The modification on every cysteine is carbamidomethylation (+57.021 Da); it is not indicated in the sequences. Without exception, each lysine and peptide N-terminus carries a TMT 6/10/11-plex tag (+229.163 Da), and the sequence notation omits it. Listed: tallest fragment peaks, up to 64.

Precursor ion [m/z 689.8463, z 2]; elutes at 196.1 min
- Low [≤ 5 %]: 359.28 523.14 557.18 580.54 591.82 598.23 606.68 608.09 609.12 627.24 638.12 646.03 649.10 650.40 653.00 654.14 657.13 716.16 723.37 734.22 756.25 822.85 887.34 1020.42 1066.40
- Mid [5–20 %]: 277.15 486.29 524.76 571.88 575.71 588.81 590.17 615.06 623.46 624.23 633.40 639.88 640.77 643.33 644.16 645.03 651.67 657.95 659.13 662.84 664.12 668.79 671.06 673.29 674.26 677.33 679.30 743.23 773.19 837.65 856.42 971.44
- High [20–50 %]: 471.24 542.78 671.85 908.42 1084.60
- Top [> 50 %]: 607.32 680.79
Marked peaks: y(4) at 523.14 | y(7) at 908.42 | b(3) at 471.24 | b(6) at 856.42 | b(7) at 971.44 | b(8) at 1084.60 | y(2)-H2O at 277.15 | y(5)-H2O at 633.40 | parent-H2O^2+ at 680.79
Leading candidate: AGLPCQDLEF (99%)
Formula: C58[13C]4H96N13[15N]O19S
Calculated mass: 1377.6801 Da
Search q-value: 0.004
Termini: one end was not made by the enzyme
Residues whose order the peaks leave open: A1-L3, P4-Q6, E9-F10

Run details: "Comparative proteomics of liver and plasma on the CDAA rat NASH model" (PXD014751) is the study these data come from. Organism(s): Rattus norvegicus. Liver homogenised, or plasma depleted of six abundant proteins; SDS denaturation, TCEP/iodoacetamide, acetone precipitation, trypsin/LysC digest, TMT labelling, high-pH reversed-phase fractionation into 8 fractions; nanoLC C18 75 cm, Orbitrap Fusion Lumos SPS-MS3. Recorded for this sample: strain: Han Wistar (RjHan:WI); time: 12 weeks on diet; diet: CDAA and CSAA animals mixed in one TMT plex. Proteolysis was carried out with trypsin. MS2 spectra: CID, acquired on Orbitrap Fusion Lumos. Fragment masses are of low resolution, good to about 0.5 m/z.